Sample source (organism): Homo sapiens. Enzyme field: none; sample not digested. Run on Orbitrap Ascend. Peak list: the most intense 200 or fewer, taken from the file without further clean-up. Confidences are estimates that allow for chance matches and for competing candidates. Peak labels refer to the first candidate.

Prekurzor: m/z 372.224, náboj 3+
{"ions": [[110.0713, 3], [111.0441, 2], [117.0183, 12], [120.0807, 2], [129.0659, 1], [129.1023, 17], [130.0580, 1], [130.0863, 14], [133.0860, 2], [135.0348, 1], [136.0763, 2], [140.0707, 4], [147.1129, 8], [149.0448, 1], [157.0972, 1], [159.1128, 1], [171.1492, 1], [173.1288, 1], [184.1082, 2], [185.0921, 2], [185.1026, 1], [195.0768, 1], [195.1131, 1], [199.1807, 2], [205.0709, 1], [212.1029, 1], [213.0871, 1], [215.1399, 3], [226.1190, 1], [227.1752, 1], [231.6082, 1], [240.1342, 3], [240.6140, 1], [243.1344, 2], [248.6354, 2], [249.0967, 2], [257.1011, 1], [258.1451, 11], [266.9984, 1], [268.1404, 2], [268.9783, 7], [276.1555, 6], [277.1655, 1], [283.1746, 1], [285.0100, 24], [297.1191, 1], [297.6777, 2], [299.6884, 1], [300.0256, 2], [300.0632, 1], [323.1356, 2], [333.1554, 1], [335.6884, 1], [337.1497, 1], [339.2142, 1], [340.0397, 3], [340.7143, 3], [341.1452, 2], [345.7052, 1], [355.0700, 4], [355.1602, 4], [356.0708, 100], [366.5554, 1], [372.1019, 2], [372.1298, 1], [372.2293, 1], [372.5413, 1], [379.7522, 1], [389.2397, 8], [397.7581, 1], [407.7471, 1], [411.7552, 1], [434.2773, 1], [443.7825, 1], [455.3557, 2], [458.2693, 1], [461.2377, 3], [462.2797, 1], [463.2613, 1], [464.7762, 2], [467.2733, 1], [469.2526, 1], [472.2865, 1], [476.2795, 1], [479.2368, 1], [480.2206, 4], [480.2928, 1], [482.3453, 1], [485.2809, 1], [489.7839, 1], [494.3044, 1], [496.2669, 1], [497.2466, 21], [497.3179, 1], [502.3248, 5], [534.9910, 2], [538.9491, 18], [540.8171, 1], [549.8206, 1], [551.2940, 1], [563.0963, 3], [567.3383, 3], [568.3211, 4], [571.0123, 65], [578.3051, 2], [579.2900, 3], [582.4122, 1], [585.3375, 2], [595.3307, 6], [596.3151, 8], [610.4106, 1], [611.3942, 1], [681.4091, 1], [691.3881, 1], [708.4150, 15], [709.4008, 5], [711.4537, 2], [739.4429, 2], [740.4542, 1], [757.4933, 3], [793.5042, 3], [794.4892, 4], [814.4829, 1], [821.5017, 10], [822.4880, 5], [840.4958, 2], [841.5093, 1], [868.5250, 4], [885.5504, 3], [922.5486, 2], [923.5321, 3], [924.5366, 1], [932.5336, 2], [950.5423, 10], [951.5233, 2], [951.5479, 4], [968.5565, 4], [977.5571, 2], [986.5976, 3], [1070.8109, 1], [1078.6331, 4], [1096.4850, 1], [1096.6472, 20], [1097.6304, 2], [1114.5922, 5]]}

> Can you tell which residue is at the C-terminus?
That is lysine (K).

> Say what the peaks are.
147.1129,y1
276.1555,y2
389.2397,y3
502.3248,y4
757.4933,y6
885.5504,y7
986.5976,y8
968.5565,b8
129.1023,y1-H2O
130.0863,y1-NH3
258.1451,y2-H2O
868.5250,y7-NH3
434.2773,y7-H2O²⁺
212.1029,b2-H2O
213.0871,b2-NH3
341.1452,b3-NH3
496.2669,b4-H2O
497.2466,b4-NH3
248.6354,b4-H2O²⁺
595.3307,b5-H2O
596.3151,b5-NH3
708.4150,b6-H2O
709.4008,b6-NH3
821.5017,b7-H2O
822.4880,b7-NH3
950.5423,b8-H2O
951.5233,b8-NH3
482.3453,internal RVLL
485.2809,internal TQRV
497.3179,internal QRVL
951.5479,b8-H2O M+1

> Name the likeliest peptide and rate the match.
QTQRVLLEK - 99%

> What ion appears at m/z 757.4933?
m/z 757.4933 is assigned as y6, that is, the last 6 residues (RVLLEK), charge 1+.

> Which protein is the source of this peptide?
Protein LMBR1L (LMBR1L, Q6UX01), residues 278 to 286.